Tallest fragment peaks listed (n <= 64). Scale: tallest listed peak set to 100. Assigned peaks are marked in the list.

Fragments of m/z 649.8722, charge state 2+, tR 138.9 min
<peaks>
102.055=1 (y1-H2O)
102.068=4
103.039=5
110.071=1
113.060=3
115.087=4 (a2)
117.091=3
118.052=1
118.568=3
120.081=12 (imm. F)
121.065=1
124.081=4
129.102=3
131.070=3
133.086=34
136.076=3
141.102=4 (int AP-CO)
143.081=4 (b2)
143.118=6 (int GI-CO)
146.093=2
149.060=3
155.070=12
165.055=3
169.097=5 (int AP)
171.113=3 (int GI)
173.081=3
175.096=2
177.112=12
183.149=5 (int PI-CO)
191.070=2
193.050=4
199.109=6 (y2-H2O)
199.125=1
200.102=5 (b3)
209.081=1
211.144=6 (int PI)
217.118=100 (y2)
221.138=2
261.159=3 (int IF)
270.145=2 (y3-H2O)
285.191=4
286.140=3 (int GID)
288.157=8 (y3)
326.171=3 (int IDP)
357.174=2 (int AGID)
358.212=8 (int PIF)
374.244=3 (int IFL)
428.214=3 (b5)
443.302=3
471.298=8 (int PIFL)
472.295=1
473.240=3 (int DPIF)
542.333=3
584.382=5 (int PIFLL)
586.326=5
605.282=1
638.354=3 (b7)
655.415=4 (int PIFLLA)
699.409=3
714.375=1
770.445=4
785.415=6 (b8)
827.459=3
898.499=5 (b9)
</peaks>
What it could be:
1. AAGIDPIFLLAPT (0.99)
Chemical formula: C62H99N13O17
Theoretical neutral mass: 1297.7282 Da
Precursor error: +1.3 ppm
Share of listed intensity explained: 62%
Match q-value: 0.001
Precursor neutral mass: 1297.730 Da
Termini: one end was not made by the enzyme

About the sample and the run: Enzyme used for proteolysis: trypsin. Mass spectrometer Q Exactive HF, fragmentation HCD.